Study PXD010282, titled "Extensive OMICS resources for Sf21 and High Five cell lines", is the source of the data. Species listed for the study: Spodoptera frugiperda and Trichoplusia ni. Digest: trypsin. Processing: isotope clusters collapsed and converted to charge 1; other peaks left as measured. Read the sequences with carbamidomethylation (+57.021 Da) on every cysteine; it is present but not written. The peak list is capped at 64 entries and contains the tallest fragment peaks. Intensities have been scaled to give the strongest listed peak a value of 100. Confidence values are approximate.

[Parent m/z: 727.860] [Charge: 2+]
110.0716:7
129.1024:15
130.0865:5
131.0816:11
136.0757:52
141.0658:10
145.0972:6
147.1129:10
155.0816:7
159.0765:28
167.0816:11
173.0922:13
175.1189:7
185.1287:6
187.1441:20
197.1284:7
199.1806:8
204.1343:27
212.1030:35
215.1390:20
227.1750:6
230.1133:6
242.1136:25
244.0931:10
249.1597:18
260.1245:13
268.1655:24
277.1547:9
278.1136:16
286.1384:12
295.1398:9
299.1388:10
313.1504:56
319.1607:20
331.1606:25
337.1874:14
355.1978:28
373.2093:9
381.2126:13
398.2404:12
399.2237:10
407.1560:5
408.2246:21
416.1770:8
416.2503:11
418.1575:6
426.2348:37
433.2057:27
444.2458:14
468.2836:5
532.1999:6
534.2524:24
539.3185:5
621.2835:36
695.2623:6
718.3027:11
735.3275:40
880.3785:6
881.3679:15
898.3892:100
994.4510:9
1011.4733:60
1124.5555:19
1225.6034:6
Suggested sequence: ASATLIYNSTNDGK (almost certain)
Elemental formula: C61H99N17O24; Monoisotopic mass: 1453.7049 Da; Share of listed intensity explained: 81%; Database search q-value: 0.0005; Residues the ladder does not order: A1-S2
Marked peaks: 129.1024 [y1-H2O] | 130.0865 [y1-NH3] | 131.0816 [a2] | 136.0757 [immonium Y] | 141.0658 [b2-H2O] | 145.0972 [AT-CO internal] | 147.1129 [y1] | 155.0816 [AT-H2O internal] | 159.0765 [b2] | 173.0922 [AT internal] | 187.1441 [TL-CO internal] | 197.1284 [TL-H2O internal] | 199.1806 [LI-CO internal] | 204.1343 [y2] | 212.1030 [b3-H2O] | 215.1390 [TL internal] | 227.1750 [LI internal] | 230.1133 [b3] | 242.1136 [SAT-H2O internal] | 249.1597 [IY-CO internal] | 260.1245 [SAT internal] | 277.1547 [IY internal] | 278.1136 [YN internal] | 313.1504 [b4-H2O] | 319.1607 [y3] | 331.1606 [b4] | 373.2093 [SATL internal] | 416.1770 [y4-NH3] | 416.2503 [a5] | 418.1575 [STND internal] | 426.2348 [b5-H2O] | 433.2057 [y4] | 444.2458 [b5] | 534.2524 [y5] | 539.3185 [b6-H2O] | 621.2835 [y6] | 718.3027 [y7-NH3] | 735.3275 [y7] | 880.3785 [y8-H2O] | 881.3679 [y8-NH3] | 898.3892 [y8] | 994.4510 [y9-NH3] | 1011.4733 [y9] | 1124.5555 [y10] | 1225.6034 [y11]